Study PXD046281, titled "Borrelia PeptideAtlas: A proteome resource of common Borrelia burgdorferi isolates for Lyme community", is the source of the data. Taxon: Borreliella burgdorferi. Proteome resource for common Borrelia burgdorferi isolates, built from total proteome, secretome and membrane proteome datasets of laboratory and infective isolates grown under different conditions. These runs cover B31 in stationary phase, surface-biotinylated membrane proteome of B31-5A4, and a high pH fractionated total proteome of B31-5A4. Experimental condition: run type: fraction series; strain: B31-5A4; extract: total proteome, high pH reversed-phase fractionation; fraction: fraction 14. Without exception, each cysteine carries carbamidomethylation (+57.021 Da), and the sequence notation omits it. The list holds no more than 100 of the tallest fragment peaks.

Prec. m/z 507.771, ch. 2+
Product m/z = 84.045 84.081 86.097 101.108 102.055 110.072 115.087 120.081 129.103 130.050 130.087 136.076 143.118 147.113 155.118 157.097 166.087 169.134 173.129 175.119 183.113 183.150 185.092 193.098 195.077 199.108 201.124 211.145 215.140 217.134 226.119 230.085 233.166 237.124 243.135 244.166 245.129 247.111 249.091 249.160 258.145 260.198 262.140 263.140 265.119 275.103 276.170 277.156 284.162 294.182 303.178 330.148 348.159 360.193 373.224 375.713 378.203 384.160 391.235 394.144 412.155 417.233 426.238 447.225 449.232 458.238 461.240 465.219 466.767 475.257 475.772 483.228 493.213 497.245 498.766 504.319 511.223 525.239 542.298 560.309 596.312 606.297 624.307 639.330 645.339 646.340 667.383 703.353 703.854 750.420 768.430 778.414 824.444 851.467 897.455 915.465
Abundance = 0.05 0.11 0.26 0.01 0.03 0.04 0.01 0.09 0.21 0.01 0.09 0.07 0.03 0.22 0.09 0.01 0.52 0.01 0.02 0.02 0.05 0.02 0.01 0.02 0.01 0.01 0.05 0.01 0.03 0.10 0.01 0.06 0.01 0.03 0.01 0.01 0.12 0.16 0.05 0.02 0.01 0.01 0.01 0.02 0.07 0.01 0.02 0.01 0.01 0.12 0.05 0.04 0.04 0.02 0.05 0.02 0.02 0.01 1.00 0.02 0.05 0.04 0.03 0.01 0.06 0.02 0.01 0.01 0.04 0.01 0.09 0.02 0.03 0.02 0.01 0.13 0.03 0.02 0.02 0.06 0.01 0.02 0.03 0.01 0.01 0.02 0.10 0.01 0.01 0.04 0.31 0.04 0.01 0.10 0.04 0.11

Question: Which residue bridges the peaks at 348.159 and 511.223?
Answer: The match is tyrosine (Y): gap 163.064, residue mass 163.063.

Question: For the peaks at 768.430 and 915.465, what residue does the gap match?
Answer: Observed 147.035, residue mass 147.035, matched to methionine (M) with oxidation.

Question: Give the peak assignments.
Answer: y1 +K at 147.113, y2 +F at 294.182, y3 +P at 391.235, y4 +I at 504.319, y5 +Y at 667.383, y6 +T at 768.430, y7 +M(+15.99) at 915.465, y7²⁺ at 458.238, b2 +VM(+15.99) at 247.111, b3 +T at 348.159, b4 +Y at 511.223, b5 +I at 624.307, y1-H2O at 129.103, y1-NH3 at 130.087, y2-H2O at 276.170, y2-NH3 at 277.156, y3-H2O at 373.224, y6-H2O at 750.420, y6-H2O²⁺ at 375.713, y7-CH4SO at 851.467, y7-H2O at 897.455, y7-CH4SO²⁺ at 426.238, y7-H2O²⁺ at 449.232, b2-CH4SO at 183.113, b3-CH4SO at 284.162, b3-H2O at 330.148, b4-CH4SO at 447.225, b4-H2O at 493.213, b5-CH4SO at 560.309, b5-H2O at 606.297, b6-H2O at 703.353, a4 at 483.228, a5 at 596.312, precursor-CH4SO²⁺ at 475.772, precursor-H2O²⁺ at 498.766, internal-IP-CO at 183.150, internal-IP at 211.145, internal-PF-CO at 217.134, internal-TY-CO at 237.124, internal-PF at 245.129, internal-M(+15.99)T at 249.091, internal-TY at 265.119, internal-TYI-H2O at 360.193, internal-TYI at 378.203, internal-M(+15.99)TY-H2O at 394.144, internal-M(+15.99)TY at 412.155, internal-TYIP at 475.257, internal-M(+15.99)TYI at 525.239, immonium K-NH3 at 84.081, immonium L/I at 86.097, immonium K at 101.108, immonium F at 120.081, immonium Y at 136.076

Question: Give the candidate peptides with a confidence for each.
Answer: VM(+15.99)TYIPFK (very high)

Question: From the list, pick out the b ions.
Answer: b2, b3, b4 and b5.

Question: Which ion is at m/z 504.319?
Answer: m/z 504.319 is identified as y4, representing the last 4 residues (IPFK), charge 1+.